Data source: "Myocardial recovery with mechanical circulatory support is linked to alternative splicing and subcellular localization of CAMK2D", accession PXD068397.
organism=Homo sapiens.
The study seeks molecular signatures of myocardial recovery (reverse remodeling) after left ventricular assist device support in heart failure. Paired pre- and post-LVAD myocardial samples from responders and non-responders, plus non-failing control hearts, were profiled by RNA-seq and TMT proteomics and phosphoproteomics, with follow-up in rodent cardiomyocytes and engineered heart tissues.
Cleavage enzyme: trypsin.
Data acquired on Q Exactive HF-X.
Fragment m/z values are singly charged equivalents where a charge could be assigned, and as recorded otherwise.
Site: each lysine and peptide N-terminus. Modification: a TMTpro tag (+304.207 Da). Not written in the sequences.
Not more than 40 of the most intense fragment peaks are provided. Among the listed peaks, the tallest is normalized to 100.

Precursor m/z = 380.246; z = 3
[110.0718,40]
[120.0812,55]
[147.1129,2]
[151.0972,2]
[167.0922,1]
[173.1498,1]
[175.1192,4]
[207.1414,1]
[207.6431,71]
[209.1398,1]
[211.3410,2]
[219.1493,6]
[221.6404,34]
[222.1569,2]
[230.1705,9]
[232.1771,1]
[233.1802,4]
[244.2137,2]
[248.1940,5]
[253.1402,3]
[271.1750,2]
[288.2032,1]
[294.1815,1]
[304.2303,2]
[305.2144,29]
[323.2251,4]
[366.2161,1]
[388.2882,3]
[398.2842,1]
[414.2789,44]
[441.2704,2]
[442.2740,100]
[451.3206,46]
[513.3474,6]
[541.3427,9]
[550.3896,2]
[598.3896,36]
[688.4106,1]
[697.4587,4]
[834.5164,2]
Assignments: immonium H = 110.0718, y(1) = 175.1192, b(1)^2 = 221.6404, b(2)^2 = 271.1750, whole tag = 305.2144, a(1) = 414.2789, b(1) = 442.2740, a(2) = 513.3474, b(2) = 541.3427
Proposed peptide: HVRLPGR
Assignment confidence: about even